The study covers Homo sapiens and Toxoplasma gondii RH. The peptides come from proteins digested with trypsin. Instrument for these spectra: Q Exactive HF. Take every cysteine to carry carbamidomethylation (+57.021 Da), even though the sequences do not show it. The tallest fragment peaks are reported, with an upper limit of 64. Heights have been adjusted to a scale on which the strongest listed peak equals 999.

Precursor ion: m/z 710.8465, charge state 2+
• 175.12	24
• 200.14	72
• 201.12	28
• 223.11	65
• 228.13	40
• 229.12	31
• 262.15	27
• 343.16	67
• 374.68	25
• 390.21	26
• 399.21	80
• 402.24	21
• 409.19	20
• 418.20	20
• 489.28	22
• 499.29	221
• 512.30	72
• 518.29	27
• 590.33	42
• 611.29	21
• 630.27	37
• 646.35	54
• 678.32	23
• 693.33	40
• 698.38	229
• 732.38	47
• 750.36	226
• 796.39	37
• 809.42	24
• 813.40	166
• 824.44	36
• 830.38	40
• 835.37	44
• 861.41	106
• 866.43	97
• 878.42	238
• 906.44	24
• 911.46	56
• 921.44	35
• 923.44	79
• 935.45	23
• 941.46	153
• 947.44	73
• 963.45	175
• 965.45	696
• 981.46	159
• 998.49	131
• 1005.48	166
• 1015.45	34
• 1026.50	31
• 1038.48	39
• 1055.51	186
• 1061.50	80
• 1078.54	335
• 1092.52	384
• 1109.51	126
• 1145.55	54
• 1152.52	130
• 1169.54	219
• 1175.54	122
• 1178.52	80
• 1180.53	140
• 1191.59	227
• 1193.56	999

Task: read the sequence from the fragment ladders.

The precursor at m/z 710.8465 with charge 2+ has a neutral mass of 1419.678 Da.

y series (read from the C-terminus; start 19.018, water plus a proton):
y1 175.12: +156.10 = R
y3 390.21: +215.09 = a gap that fits N + T, or Q + S (order open)
y4 489.28: +99.07 = V
y5 590.33: +101.05 = T
y6 750.36: +160.03 = C(+57.02)
y7 878.42: +128.06 = Q
y8 965.45: +87.03 = S
y9 1078.54: +113.09 = L/I
y10 1193.56: +115.02 = D
How far from the last y ion to MH+? 227.13 = a gap that fits A + R, or L/I + N, or Q + V (order open)

b-ion ladder, read starting at the N-terminus, from a single proton (1.007):
b2 228.13: +227.12 = a gap that fits A + R, or L/I + N, or Q + V (order open)
b3 343.16: +115.03 = D

That gives {227.12}DLSQCTV{215.09}R; these steps do not settle the rest. L is written for L/I.

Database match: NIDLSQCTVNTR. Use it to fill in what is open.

NI weighs 227.127, for the gap of 227.12.
NT weighs 215.091, for the gap of 215.09.
Its calculated mass is 1419.678 Da, and the precursor gives 1419.678.

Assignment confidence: 99%
Interpreted peaks:
  175.12 y1
  390.21 y3
  489.28 y4
  590.33 y5
  750.36 y6
  878.42 y7
  965.45 y8
  1078.54 y9
  1193.56 y10
  228.13 b2
  343.16 b3
  947.44 y8-H2O
  1061.50 y9-NH3
  1175.54 y10-H2O
  200.14 a2
  201.12 int. LS
  229.12 int. ID
Apparently also in the isolation window: SYNNQDWLHSR/2 at m/z 710.33, with y2 262.15, y3 399.21, y4 512.30, y5 698.38, y6 813.40, y7 941.46, y8 1055.51, y9 1169.54